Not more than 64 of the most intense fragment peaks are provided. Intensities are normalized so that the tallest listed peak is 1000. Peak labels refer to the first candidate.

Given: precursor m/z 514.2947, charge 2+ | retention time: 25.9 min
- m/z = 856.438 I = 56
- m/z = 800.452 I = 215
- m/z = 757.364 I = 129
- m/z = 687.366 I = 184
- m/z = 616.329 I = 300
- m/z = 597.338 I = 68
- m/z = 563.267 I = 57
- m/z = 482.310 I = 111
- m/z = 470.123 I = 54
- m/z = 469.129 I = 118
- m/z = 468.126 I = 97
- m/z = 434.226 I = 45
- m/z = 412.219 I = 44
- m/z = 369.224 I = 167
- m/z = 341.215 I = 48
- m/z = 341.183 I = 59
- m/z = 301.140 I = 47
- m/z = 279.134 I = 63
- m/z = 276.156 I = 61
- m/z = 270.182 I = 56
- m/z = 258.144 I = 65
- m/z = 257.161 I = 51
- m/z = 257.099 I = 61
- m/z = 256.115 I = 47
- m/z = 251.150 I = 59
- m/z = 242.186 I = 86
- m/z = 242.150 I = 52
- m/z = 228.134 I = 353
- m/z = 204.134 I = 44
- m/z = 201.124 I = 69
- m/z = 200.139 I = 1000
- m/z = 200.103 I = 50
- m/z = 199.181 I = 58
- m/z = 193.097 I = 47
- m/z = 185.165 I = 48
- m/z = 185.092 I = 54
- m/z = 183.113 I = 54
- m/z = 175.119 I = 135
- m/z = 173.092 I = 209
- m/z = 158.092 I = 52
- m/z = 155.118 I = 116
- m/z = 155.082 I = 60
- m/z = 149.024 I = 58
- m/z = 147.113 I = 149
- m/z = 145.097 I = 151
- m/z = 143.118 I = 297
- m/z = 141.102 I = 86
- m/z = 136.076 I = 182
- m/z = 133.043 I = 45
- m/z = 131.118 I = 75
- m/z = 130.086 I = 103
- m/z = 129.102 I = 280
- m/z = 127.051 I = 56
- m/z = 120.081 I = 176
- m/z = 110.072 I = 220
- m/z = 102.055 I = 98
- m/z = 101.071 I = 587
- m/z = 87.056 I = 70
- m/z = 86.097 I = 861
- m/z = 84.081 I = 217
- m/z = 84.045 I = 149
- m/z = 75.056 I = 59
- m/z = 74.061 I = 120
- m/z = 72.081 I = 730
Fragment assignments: 147.113 (y1 +K), 276.156 (y2 +E), 616.329 (y6), 687.366 (y7 +A), 800.452 (y8 +I), 228.134 (b2 +(cam)-AV), 341.215 (b3 +I), 129.102 (y1-H2O), 130.086 (y1-NH3), 258.144 (y2-H2O), 101.071 (a1), 200.139 (a2), 185.092 (internal PS), 341.183 (internal PSGV), 72.081 (Imm-V), 84.045 (Imm-E-H2O), 84.081 (Imm-K-NH3), 86.097 (Imm-L/I), 102.055 (Imm-E)
Shortlist:
* (cam)-AVIAPSGVEK | 55%
Measured neutral mass: 1026.575 Da

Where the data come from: Runs compare knockout and wild-type samples across two acquisition batches. The later batch pairs liver and lung samples from individual knockout and wild-type animals; the earlier batch splits samples into H and L groups. The sample: material: liver. Proteins were proteolysed with trypsin. Peptides were fragmented with HCD.